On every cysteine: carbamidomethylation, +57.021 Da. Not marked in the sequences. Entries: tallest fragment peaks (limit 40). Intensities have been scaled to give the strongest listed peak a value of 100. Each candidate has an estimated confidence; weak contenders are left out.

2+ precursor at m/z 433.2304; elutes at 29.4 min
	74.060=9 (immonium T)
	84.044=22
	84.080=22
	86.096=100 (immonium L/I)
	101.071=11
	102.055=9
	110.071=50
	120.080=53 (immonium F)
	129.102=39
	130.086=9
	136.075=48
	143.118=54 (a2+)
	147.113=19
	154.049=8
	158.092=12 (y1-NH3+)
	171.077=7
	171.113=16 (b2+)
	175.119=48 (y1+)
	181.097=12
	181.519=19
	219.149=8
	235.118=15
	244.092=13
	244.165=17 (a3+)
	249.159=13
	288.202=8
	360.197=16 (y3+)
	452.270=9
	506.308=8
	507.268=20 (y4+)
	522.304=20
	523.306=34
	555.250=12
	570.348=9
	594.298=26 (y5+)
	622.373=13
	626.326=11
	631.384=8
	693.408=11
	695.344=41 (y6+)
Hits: {"GLTSFANR": "99%"}
PTMs: none
Molecular formula: C37H60N12O12
Monoisotopic mass: 864.4454 Da
Mass error: +1.0 ppm
Explained intensity: 47%
Backbone bonds with an ion: 5 of 7
Neutral mass: 864.446 Da
Stretches of unproven order: G1-L2, A6-N7

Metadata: Organism of origin: Toxoplasma gondii ME49. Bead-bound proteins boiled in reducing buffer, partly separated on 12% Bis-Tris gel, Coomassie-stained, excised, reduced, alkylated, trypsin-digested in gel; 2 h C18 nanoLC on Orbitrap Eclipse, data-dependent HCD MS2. Sample conditions: strain: ME49; extract: in-gel tryptic digest. The proteins underwent trypsin digestion. Tandem mass spectra were obtained on Orbitrap Eclipse.